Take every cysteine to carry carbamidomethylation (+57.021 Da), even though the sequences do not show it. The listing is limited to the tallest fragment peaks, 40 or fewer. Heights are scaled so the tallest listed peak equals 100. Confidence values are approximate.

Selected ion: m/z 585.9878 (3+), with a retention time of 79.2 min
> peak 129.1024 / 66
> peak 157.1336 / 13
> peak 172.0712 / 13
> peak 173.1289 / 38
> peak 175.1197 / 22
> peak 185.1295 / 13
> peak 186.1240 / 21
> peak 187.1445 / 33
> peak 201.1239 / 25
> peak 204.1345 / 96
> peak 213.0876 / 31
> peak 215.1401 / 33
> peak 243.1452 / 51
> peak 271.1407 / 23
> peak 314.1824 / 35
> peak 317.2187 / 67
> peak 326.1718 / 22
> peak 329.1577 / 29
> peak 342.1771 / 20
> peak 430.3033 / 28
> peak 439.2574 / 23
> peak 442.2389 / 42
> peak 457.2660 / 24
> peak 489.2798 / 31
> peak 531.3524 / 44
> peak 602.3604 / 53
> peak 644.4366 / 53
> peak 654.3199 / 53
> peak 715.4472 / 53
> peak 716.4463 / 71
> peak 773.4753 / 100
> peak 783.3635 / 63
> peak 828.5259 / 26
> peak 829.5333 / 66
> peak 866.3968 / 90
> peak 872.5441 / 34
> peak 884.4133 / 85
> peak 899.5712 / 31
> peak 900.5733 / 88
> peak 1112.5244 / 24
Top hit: N(deam)GRIPDETVELTLIGK, very likely
Mods: deamidation on N1; Chemical formula: C76H130N20O27; Theoretical neutral mass: 1754.9414 Da; Error: +0.1 ppm; Share of listed intensity explained: 63%; Measured neutral mass: 1754.942 Da
Peak assignments:
> peak 129.1024 / 66 y1-H2O
> peak 157.1336 / 13 n/a
> peak 172.0712 / 13 n/a
> peak 173.1289 / 38 internal TV-CO
> peak 175.1197 / 22 n/a
> peak 185.1295 / 13 n/a
> peak 186.1240 / 21 y2-H2O
> peak 187.1445 / 33 internal LT-CO
> peak 201.1239 / 25 internal TV
> peak 204.1345 / 96 y2
> peak 213.0876 / 31 internal PD
> peak 215.1401 / 33 internal LT
> peak 243.1452 / 51 n/a
> peak 271.1407 / 23 n/a
> peak 314.1824 / 35 n/a
> peak 317.2187 / 67 y3
> peak 326.1718 / 22 internal IPD
> peak 329.1577 / 29 b3
> peak 342.1771 / 20 n/a
> peak 430.3033 / 28 y4
> peak 439.2574 / 23 n/a
> peak 442.2389 / 42 b4
> peak 457.2660 / 24 internal ELTL
> peak 489.2798 / 31 n/a
> peak 531.3524 / 44 y5
> peak 602.3604 / 53 n/a
> peak 644.4366 / 53 y6
> peak 654.3199 / 53 b6
> peak 715.4472 / 53 n/a
> peak 716.4463 / 71 n/a
> peak 773.4753 / 100 y7
> peak 783.3635 / 63 b7
> peak 828.5259 / 26 n/a
> peak 829.5333 / 66 n/a
> peak 866.3968 / 90 b8-H2O
> peak 872.5441 / 34 y8
> peak 884.4133 / 85 b8
> peak 899.5712 / 31 n/a
> peak 900.5733 / 88 n/a
> peak 1112.5244 / 24 b10

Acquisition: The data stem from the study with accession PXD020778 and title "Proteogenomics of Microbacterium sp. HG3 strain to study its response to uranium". organism=Microbacterium sp. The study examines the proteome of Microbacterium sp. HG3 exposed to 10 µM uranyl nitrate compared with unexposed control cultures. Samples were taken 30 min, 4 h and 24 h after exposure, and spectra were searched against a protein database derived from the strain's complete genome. The digest was prepared with trypsin. The experiment used Q Exactive HF as its mass spectrometer.